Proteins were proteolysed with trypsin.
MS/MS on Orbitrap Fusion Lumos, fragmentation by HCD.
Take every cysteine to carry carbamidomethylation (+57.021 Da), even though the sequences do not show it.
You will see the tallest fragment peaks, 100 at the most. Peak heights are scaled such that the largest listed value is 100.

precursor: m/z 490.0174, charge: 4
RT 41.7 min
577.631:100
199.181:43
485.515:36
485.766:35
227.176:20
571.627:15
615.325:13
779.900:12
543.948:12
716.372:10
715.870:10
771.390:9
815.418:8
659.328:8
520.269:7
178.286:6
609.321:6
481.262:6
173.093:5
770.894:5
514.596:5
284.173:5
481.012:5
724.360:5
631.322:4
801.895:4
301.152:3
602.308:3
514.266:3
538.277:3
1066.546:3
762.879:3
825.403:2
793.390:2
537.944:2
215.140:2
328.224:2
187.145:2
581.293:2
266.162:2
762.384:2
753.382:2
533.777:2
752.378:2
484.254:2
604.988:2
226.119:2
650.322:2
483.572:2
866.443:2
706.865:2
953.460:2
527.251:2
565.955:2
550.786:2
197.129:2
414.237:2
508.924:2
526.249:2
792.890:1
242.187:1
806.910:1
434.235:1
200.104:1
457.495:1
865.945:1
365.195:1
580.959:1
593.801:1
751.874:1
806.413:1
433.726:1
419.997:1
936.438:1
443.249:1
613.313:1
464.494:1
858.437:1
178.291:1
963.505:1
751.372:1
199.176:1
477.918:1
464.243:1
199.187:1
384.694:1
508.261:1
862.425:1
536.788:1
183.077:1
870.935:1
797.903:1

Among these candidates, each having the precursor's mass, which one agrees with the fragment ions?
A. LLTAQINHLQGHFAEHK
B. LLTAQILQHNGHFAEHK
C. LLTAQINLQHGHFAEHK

A
Matched b and y ions: 20 for A, 16 for B and 17 for C.

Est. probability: 99%
Fragment assignments: y2 = 284.17; y4 = 484.25; y5 = 631.32; y6++ = 384.69; y7 = 825.40; y8 = 953.46; y9 = 1066.55; y9++ = 533.78; y10++ = 602.31; y11++ = 659.33; y12++ = 715.87; y13++ = 779.90; y13+++ = 520.27; y14++ = 815.42; y14+++ = 543.95; y15++ = 865.95; y15+++ = 577.63; y16+++ = 615.33; b2 = 227.18; b3 = 328.22; y2-H2O = 266.16; y5-H2O = 613.31; y8-NH3 = 936.44; y11-H2O++ = 650.32; y12-H2O++ = 706.87; y13-H2O++ = 770.89; y13-NH3++ = 771.39; y14-H2O++ = 806.41; y14-NH3++ = 806.91; a2 = 199.18; precursor-H2O++++ = 485.52; precursor-NH3++++ = 485.77; internal-TA = 173.09; internal-LT-CO = 187.15; internal-LT-H2O = 197.13; internal-AQ = 200.10; internal-LT = 215.14; internal-TAQ = 301.15; internal-INH = 365.20; internal-LTAQ = 414.24; y12++ isotope = 716.37; y15++ isotope = 866.44